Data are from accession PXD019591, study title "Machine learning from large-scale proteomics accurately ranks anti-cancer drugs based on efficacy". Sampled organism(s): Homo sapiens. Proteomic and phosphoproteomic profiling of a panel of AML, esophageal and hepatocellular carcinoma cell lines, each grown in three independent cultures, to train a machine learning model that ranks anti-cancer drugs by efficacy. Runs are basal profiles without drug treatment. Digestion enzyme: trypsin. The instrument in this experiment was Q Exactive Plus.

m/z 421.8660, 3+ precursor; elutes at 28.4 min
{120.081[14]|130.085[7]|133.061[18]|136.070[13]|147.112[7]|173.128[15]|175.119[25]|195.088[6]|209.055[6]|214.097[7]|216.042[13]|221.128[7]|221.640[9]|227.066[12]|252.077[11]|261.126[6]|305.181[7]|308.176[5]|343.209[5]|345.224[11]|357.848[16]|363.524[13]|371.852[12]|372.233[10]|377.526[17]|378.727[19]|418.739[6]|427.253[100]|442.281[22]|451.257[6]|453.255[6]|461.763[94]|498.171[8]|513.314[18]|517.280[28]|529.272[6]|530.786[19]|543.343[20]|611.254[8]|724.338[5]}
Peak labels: y1 +R = 175.119 | y3 +GL = 345.224 | y4 +P = 442.281 | y4(2+) = 221.640 | y5 +A = 513.314 | y7(2+) +SR = 378.727 | y8(2+) +P = 427.253 | y8-NH3(2+) = 418.739 | y9-H3PO4(2+) = 461.763 | b2-NH3 = 227.066 | b7-H3PO4 = 724.338
What it could be:
1. DQS(ph)PSRAPGLR (99%)
Molecular formula: C48H83N18O20P | Error: -0.5 ppm | Bonds covered: 6 of 10 | Species: Homo sapiens | Observed mass: 1262.576 Da